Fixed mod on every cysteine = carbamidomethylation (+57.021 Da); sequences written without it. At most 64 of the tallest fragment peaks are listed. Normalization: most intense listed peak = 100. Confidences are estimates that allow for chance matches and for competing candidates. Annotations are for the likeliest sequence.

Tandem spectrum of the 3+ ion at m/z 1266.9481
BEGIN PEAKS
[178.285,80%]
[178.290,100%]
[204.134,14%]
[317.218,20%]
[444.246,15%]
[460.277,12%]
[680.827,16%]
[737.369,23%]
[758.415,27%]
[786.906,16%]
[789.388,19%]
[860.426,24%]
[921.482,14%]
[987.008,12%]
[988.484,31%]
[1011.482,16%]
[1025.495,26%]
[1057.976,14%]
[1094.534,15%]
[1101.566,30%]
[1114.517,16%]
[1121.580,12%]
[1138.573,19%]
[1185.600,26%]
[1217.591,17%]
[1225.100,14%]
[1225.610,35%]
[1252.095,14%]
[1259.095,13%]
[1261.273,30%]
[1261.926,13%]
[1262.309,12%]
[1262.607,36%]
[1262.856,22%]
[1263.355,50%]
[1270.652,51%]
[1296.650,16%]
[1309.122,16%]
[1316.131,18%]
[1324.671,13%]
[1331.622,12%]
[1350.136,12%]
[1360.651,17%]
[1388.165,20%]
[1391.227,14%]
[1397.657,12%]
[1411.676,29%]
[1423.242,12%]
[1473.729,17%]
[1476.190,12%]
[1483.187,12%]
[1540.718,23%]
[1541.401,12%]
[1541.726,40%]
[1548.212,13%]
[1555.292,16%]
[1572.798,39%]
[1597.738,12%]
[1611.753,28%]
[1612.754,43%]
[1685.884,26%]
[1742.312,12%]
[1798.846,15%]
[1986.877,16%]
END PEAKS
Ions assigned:
* 204.134 = y2 +GK
* 317.218 = y3 +L
* 460.277 = y4 +E[+14.0157]
* 1025.495 = y9
* 1138.573 = y10 +I
* 1225.610 = y11 +S
* 1296.650 = y12 +A
* 1411.676 = y13 +D
* 1540.718 = y14 +E
* 1611.753 = y15 +A
* 789.388 = b7
* 860.426 = b8 +A
* 988.484 = b9 +Q
* 1101.566 = b10 +L
* 1360.651 = b13 +GSD
* 680.827 = b13^2
* 1473.729 = b14 +I
* 737.369 = b14^2
* 1572.798 = b15 +V
* 786.906 = b15^2
* 1685.884 = b16 +L
* 1094.534 = b20^2
* 1252.095 = b23^2 +AED
* 1397.657 = y26-17^2
* 1261.273 = parent-17^3
* 1541.726 = y14 iso1
* 1612.754 = y15 iso1
Sequences that fit:
  GRVEEFAAQLGSDIVLQCDVAEDASIDTMFAE[+14.0157]LGK (0.90)
Molecular formula: C163H260N42O58S2
Calculated monoisotopic mass: 3797.8128 Da
Precursor error: +2.5 ppm
Bonds covered: 18 of 34
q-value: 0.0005
Protein: Enoyl-[acyl-carrier-protein] reductase [NADH] FabI (fabI, P0AEK5)
Residues: 46-80
Observed mass: 3797.822 Da
Order not fixed by the main ion series: G1-A7, G11-D13, Q17-V20, D27-A31, G34-K35

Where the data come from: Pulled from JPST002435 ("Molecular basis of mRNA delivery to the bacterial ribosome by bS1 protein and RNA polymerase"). The sample was taken from Escherichia coli. Experimental condition: fraction: peptide SEC fraction 5. The proteins were cleaved with trypsin. How were the spectra acquired? On Orbitrap Fusion Lumos, using HCD.